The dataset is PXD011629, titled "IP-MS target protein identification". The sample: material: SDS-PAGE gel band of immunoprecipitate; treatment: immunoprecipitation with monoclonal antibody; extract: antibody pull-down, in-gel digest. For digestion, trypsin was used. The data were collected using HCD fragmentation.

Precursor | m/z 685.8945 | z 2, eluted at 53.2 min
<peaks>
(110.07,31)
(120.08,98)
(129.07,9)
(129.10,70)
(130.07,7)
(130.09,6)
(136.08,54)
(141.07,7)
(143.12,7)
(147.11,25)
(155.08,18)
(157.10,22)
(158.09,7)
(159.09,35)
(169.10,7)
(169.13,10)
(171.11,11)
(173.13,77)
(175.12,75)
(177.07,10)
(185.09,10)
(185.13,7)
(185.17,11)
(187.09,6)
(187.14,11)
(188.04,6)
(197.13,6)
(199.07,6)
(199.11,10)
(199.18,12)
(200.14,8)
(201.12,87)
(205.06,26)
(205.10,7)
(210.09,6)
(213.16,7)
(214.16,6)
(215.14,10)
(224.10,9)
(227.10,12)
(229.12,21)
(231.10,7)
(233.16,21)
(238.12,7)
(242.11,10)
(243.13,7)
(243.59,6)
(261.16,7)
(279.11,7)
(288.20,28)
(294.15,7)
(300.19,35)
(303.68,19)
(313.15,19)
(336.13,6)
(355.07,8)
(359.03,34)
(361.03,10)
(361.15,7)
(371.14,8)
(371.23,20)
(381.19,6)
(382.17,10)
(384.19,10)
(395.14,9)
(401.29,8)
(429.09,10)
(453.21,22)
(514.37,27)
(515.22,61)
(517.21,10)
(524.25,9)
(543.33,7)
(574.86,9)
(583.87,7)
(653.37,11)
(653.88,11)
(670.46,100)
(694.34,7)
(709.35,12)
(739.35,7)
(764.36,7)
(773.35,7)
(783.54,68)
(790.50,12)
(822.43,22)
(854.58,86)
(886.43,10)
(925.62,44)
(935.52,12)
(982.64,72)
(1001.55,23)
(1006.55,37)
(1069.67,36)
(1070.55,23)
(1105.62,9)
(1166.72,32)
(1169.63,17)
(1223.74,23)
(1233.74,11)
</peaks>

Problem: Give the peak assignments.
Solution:
mz,ion
141.07,b2-CH4SO
158.09,y1-NH3
175.12,y1
177.07,a2
205.06,b2
224.10,int(GPS-H2O)
238.12,b3-CH4SO
242.11,int(GPS)
288.20,y2
313.15,int(PSGA)
371.14,b4-H2O
382.17,b5-CH4SO
384.19,int(PSGAA)
401.29,y3
453.21,b6-CH4SO
514.37,y4
517.21,b6
524.25,b7-CH4SO
574.86,y12-H2O 2+
583.87,y12 2+
670.46,y6
783.54,y7
854.58,y8
925.62,y9
982.64,y10
1069.67,y11
1166.72,y12
1223.74,y13

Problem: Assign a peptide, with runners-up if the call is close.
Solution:
1. M[Oxidation]GPSGAALGVLILR, 99%

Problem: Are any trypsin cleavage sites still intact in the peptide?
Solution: None were missed.

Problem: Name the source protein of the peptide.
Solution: Serine/threonine-protein kinase 11-interacting protein (STK11IP, Q8N1F8, Homo sapiens), residues 227 to 240.

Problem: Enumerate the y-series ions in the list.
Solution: y1, y2, y3, y4, y6, y7, y8, y9, y10, y11, y12 and y13.